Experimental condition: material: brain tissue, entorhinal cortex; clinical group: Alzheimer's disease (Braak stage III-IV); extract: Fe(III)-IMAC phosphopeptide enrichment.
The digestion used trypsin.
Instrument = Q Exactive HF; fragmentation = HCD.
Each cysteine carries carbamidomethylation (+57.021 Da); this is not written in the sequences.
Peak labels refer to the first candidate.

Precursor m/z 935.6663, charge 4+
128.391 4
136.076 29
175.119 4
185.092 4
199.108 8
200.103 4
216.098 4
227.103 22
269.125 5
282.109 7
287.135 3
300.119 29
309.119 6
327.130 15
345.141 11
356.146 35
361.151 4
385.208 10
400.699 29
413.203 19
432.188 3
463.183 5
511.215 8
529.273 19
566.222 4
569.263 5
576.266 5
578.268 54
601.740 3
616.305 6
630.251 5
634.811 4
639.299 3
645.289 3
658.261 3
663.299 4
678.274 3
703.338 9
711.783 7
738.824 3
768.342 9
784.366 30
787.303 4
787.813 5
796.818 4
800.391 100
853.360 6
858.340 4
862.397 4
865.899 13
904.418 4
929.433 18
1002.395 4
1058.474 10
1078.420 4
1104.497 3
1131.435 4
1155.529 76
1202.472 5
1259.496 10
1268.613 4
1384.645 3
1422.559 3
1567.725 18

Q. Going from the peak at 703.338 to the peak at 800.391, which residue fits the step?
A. The gap equals 97.053 and corresponds to proline (P), which has a residue mass of 97.053.

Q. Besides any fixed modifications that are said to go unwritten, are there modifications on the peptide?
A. Yes, the following: phosphorylation on S5.

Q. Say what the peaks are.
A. 175.119 y1, 529.273 y4, 616.305 y5, 703.338 y6, 800.391 y7, 400.699 y7²⁺, 929.433 y8, 1058.474 y9, 1155.529 y10, 578.268 y10²⁺, 1268.613 y11, 634.811 y11²⁺, 1567.725 y14, 784.366 y14²⁺, 865.899 y15²⁺, 345.141 b3, 1002.395 b9, 1131.435 b10, 1202.472 b11, 1259.496 b12, 1422.559 b13, 287.135 y2-NH3, 569.263 y10-H2O²⁺, 327.130 b3-H2O, 511.215 b5-H3PO4, 904.418 b9-H3PO4, 1104.497 b11-H3PO4, 185.092 internal PS, 199.108 internal PE-CO, 200.103 internal AQ, 216.098 internal SQ, 227.103 internal PE, 282.109 internal PSD-H2O, 300.119 internal PSD, 356.146 internal PEE, 413.203 internal PSDL, 463.183 internal YPSD, 639.299 internal PSDLPE, 658.261 internal PS[Phospho]PPAQ, 136.076 imm(Y)

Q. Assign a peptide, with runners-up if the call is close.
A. ESQPS[Phospho]PPAQEAGYSTLAQSYPSDLPEEPSSPQER, 0.98

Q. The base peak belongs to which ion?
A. At m/z 800.391: y7, corresponding to the last 7 residues (PSSPQER), charge 1+.

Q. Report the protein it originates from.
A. Microtubule-associated protein 2 (MAP2, P11137), residues 625 to 658.

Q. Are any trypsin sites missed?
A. None.

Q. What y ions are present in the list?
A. y1, y4, y5, y6, y7, y8, y9, y10, y11, y14 and y15.